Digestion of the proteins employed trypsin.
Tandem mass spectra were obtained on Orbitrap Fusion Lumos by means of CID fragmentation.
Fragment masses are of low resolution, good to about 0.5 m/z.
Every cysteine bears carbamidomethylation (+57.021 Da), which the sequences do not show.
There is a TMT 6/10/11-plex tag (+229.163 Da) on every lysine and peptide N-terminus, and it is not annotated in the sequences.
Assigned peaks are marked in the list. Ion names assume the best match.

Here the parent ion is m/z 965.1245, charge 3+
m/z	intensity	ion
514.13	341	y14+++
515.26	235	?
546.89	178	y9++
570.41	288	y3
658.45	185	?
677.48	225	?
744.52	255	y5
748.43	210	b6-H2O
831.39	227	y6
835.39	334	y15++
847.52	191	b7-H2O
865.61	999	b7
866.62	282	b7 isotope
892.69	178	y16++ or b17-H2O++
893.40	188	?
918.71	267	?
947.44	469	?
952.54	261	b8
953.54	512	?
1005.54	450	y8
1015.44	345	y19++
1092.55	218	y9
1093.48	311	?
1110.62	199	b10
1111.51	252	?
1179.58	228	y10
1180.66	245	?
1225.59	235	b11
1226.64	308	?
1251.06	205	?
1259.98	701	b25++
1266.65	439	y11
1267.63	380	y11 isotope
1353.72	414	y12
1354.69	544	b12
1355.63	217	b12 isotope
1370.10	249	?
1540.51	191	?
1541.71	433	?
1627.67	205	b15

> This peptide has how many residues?
It contains 26 residues.

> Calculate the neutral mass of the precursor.
The calculation (m/z − 1.00728) × 3 returns 2892.352 Da.

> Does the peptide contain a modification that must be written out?
None.

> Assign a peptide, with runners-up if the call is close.
STSSSSVSSADESVSSSSSSSSSGHK
Match confidence: firm, 99%